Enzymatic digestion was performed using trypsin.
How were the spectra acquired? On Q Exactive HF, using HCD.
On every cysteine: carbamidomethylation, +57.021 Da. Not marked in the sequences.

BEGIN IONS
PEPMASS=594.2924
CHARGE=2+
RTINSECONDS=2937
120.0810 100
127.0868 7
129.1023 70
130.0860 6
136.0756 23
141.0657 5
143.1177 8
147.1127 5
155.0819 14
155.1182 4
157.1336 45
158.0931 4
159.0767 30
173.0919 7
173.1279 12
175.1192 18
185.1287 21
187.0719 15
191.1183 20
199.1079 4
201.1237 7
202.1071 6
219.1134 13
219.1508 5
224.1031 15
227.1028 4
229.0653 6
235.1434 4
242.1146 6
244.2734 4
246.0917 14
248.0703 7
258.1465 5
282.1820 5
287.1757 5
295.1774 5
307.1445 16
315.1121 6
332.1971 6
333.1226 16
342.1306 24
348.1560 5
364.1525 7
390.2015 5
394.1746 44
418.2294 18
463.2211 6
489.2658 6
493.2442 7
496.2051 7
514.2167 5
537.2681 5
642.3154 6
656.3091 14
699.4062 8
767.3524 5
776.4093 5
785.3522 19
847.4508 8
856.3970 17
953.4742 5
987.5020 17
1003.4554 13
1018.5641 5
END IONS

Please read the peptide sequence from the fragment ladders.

Taking the precursor at m/z 594.2924 with its charge of 2+, we get a neutral mass of 1186.570 Da.

The y ladder begins at 19.018 (water plus a proton) and is read from the C-terminus:
y1 147.1127: +128.0949 = K
y2 307.1445: +160.0318 = C(+57.02)
y3 394.1746: +87.0301 = S
y4 493.2442: +99.0696 = V
y5 656.3091: +163.0649 = Y
y6 785.3522: +129.0431 = E
y7 856.3970: +71.0448 = A
y8 1003.4554: +147.0584 = F
From: last y ion; to: whole peptide (MH+); difference: 184.12 = tentatively A + L/I, order unknown

b fragments, read from the N-terminus, starting with one proton (1.007):
b2 185.1287: +184.1214 = tentatively A + L/I, order unknown
b3 332.1971: +147.0684 = F

That gives <gap 184.1214>FAEYVSCK; these steps do not settle the rest.

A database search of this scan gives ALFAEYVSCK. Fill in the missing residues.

184.1214 Da is AL, whose residues add up to 184.121.
Calculated mass 1186.569 Da; observed 1186.570 Da.

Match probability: 0.99
Identified fragments: 120.0810 imm F; 129.1023 y1-H2O; 157.1336 a2; 394.1746 y3; 136.0756 imm Y; 185.1287 b2; 191.1183 int(FA-CO); 785.3522 y6; 856.3970 y7; 307.1445 y2; 656.3091 y5; 1003.4554 y8; 219.1134 int(FA); 493.2442 y4; 248.0703 int(SC); 364.1525 int(AEY); 130.0860 y1-NH3; 332.1971 b3; 463.2211 int(AEYV); 348.1560 int(FAE); 147.1127 y1